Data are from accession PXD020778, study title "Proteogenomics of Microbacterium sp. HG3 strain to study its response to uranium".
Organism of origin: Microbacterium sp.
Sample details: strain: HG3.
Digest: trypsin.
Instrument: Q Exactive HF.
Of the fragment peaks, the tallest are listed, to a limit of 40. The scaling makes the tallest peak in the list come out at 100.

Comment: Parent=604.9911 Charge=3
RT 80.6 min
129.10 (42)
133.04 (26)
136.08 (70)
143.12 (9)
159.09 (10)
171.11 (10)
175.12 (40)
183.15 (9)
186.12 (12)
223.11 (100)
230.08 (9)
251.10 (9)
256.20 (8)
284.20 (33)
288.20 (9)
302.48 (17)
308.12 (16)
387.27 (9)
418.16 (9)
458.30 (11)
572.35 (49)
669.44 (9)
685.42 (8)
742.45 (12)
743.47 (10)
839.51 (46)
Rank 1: IGILTSGGDC[Carbamidomethyl]PGLNAVIR [very high]
PTMs: carbamidomethylation on C10
Calculated mass: 1811.9564 Da
Precursor error: -2.7 ppm
Explained intensity: 46%
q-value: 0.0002
Observed mass: 1811.951 Da
Stretches of unproven order: I1-G2, L4-C10, G12-L13
Fragment ions:
175.12	y1+
288.20	y2+
387.27	y3+
458.30	y4+
572.35	y5+
742.45	y7+
839.51	y8+
171.11	b2+
284.20	b3+
143.12	a2+
256.20	a3+
230.08	internal GGD
133.04	imm C(cam)